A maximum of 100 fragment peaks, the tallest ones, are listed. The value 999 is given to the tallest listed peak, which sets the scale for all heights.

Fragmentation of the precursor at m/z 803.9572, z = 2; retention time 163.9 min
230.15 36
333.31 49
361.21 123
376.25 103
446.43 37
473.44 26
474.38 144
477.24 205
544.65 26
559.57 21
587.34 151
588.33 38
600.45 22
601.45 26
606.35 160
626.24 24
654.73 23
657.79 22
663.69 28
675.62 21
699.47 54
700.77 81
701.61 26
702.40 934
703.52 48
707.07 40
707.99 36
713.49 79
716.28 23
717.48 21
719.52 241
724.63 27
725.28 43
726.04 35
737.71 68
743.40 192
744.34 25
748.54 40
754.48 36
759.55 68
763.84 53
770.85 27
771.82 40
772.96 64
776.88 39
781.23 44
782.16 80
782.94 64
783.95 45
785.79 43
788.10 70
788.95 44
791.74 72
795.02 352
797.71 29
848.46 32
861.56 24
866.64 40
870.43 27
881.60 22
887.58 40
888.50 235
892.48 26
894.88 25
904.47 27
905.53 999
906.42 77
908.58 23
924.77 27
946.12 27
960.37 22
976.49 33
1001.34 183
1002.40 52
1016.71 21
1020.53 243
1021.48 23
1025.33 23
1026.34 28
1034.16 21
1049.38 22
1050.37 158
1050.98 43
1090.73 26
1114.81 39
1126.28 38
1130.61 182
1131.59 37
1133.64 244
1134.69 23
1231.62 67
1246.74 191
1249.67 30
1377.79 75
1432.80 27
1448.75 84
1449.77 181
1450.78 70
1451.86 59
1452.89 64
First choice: [+229.1629]-MLLDGEIETK[+229.1629]
ID confidence: 0.99
Other possibilities: none close
Modifications: a TMT 6/10/11-plex tag on the N-terminus and a TMT 6/10/11-plex tag on K10 | Molecular formula: C65[13C]8H125N13[15N]2O22S | Monoisotopic mass: 1605.9053 Da | Error: -3.4 ppm | Explained intensity: 59% | Backbone bonds with an ion: 9 of 9 | Measured neutral mass: 1605.900 Da
Explained peaks: a1 at 333.31, b1 at 361.21, y1 at 376.25, b2 at 474.38, y2 at 477.24, b3 at 587.34, y3 at 606.35, b4 at 702.40, b4 isotope at 703.52, y4 at 719.52, b5 at 759.55, p-H2O^2+ at 795.02, y5 at 848.46, b6-H2O at 870.43, y6-H2O at 887.58, b6 at 888.50, y6 at 905.53, y6 isotope at 906.42, y7 at 1020.53, y7 isotope at 1021.48, b8 at 1130.61, b8 isotope at 1131.59, y8 at 1133.64, y8 isotope at 1134.69, b9 at 1231.62, y9 at 1246.74

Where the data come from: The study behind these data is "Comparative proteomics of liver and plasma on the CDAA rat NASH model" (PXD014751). Organism: Rattus norvegicus. Sample conditions: strain: Han Wistar (RjHan:WI); time: 12 weeks on diet; diet: CDAA and CSAA animals mixed in one TMT plex. Digestion was done with trypsin. The instrument was Orbitrap Fusion Lumos, and the fragmentation method was CID. Fragment masses are of low resolution, good to about 0.5 m/z.